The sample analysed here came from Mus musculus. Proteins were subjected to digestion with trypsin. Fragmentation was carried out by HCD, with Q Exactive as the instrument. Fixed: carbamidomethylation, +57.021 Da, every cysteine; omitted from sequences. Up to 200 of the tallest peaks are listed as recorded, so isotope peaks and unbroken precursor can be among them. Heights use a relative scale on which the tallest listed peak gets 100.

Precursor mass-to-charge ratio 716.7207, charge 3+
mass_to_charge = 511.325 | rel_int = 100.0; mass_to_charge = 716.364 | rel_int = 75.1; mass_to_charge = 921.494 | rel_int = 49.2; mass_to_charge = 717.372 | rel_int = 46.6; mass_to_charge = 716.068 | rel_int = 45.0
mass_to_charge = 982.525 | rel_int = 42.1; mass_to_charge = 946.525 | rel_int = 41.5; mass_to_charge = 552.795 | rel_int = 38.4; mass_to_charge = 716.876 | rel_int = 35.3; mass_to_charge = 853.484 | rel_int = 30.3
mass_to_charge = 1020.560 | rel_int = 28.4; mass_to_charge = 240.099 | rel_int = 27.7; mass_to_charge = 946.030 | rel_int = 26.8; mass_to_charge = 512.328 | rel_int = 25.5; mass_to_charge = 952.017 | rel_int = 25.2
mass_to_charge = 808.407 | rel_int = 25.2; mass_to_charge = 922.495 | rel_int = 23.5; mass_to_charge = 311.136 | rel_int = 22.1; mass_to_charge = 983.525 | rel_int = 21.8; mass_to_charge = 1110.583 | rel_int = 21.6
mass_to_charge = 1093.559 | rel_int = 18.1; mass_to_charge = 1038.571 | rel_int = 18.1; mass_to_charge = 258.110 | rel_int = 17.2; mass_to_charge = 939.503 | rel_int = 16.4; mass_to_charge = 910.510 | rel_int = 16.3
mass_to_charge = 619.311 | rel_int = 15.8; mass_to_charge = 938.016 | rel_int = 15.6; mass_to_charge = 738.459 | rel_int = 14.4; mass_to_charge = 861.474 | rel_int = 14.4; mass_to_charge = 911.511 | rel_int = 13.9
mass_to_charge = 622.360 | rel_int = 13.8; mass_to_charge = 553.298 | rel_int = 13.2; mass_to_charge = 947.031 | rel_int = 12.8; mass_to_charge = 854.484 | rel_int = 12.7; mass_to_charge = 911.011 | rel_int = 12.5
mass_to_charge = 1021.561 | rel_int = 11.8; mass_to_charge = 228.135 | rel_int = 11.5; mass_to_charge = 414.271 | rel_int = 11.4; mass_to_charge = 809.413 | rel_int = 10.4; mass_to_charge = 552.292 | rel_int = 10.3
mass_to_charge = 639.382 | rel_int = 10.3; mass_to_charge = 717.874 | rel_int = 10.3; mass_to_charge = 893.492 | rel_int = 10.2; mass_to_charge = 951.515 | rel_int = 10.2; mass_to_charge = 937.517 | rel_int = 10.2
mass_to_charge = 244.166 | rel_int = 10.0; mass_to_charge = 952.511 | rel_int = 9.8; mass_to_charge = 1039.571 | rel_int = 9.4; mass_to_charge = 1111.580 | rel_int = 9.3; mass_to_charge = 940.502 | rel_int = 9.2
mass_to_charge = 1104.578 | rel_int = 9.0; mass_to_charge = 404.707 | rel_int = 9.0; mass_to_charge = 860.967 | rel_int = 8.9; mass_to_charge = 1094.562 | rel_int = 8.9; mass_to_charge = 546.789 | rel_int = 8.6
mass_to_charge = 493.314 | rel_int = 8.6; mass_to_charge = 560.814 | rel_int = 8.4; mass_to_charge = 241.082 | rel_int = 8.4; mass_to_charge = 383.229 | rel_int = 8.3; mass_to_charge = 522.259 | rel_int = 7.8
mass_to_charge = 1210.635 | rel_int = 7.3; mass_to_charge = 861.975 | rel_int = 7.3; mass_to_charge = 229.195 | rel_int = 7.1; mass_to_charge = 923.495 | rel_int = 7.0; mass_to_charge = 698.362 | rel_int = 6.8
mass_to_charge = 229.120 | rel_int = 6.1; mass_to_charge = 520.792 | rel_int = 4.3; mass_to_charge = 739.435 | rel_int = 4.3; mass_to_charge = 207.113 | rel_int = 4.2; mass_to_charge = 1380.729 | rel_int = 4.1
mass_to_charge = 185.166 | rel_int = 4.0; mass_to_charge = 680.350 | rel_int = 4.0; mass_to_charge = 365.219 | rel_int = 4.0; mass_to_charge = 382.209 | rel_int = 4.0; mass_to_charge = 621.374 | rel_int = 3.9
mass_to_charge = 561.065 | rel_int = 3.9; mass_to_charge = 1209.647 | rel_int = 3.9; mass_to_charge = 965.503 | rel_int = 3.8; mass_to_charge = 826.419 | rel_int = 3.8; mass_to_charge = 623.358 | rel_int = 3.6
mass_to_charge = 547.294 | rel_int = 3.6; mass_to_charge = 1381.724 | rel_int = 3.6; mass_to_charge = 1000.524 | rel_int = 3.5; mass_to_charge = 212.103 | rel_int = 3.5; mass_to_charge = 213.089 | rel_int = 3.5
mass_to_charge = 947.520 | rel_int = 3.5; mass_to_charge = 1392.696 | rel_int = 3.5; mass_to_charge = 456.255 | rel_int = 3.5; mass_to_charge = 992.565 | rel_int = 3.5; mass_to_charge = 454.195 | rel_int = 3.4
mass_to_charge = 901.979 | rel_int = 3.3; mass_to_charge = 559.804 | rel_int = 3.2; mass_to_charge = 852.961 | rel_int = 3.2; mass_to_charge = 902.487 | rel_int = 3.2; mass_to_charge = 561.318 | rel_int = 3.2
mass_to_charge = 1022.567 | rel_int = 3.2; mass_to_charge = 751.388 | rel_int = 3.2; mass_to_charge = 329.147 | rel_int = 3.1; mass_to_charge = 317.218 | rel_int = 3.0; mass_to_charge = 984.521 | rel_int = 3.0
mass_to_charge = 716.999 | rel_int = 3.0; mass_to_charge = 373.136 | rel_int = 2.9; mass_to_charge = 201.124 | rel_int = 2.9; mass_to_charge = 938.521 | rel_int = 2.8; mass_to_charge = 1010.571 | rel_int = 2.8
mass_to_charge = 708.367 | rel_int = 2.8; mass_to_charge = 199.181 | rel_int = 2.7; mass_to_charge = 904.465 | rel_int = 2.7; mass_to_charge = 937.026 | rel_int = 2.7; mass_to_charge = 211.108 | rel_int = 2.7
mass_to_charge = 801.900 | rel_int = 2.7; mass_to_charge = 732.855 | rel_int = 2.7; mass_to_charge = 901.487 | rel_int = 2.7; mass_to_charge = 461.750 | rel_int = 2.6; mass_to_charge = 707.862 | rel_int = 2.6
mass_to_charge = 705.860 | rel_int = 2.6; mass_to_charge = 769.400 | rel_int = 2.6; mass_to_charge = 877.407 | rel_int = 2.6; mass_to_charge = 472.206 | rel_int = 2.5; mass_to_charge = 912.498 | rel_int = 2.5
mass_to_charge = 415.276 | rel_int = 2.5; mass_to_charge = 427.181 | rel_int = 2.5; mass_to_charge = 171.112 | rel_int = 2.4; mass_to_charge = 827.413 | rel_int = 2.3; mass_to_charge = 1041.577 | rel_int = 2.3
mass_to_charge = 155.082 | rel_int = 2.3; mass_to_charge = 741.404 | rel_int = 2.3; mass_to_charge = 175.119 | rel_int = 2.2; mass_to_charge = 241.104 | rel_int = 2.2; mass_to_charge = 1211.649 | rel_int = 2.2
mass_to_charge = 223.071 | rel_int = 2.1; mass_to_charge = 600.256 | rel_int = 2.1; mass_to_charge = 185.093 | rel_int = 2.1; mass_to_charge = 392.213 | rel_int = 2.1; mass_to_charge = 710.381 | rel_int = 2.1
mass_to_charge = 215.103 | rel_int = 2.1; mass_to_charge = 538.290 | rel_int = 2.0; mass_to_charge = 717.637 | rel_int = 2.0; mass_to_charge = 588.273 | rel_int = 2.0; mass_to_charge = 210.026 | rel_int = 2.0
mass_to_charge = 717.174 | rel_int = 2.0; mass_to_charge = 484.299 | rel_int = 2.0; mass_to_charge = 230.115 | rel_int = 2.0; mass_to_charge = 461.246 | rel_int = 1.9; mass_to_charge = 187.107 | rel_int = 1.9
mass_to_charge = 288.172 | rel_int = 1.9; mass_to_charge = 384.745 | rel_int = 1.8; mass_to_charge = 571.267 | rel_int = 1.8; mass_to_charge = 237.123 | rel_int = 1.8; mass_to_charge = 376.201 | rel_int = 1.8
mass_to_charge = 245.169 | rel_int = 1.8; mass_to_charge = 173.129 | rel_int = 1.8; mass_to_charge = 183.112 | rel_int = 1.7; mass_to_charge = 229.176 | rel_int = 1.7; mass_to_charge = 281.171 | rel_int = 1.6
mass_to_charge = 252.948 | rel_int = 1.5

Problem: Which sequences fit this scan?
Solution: EQAVNRAGIVQEDVQPPGLK
Assignment confidence: high
Competing matches: -

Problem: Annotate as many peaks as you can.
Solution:
155.082,int(PG)
171.112,int(AV)
187.107,int(DV-CO)
215.103,int(DV)
228.135,int(VQ)
230.115,a2
240.099,b2-H2O
241.082,b2-NH3
241.104,b2-H2O isotope
258.110,b2
311.136,b3-H2O
317.218,y3
329.147,b3
365.219,int(PPGL)
373.136,int(QED)
376.201,b7-H2O 2+
404.707,b8-H2O 2+
414.271,y4
415.276,y4 isotope
461.246,b9-H2O 2+
461.750,b9-NH3 2+
472.206,int(VQED)
511.325,y5
512.328,y5 isotope
546.789,y10-H2O 2+
547.294,y10-H2O 2+ isotope
622.360,y6-NH3
623.358,y6-NH3 isotope
639.382,y6
680.350,b6-H2O
698.362,b6
705.860,b13 2+
738.459,y7
741.404,a7
751.388,b7-H2O
769.400,b7
808.407,b8-H2O
809.413,b8-H2O isotope
826.419,b8
853.484,y8
854.484,y8 isotope
860.967,y16 2+
861.474,y16 2+ isotope
861.975,y16 2+ 2nd isotope
910.510,y17 2+
911.011,y17 2+ isotope
911.511,a9
921.494,b9-H2O
922.495,b9-H2O isotope
923.495,b9-H2O 2nd isotope
937.026,y18-H2O 2+
937.517,y18-NH3 2+
938.016,y18-NH3 2+ isotope
938.521,y18-NH3 2+ 2nd isotope
939.503,b9
940.502,b9 isotope
946.030,y18 2+
946.525,y18 2+ isotope
947.031,y18 2+ 2nd isotope
965.503,y9-NH3
982.525,y9
983.525,y9 isotope
984.521,y9 2nd isotope
1010.571,a10
1020.560,b10-H2O
1021.561,b10-H2O isotope
1022.567,b10-H2O 2nd isotope
1038.571,b10
1039.571,b10 isotope
1093.559,y10-NH3
1094.562,y10-NH3 isotope
1110.583,y10
1111.580,y10 isotope
1209.647,y11
1392.696,b13-H2O

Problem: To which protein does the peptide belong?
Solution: Small integral membrane protein 20 (Smim20, D3Z7Q2), residues 41 to 60.

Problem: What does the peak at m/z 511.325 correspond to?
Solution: The peak at m/z 511.325 is the ion y5, which here means the last 5 residues (PPGLK), charge 1+.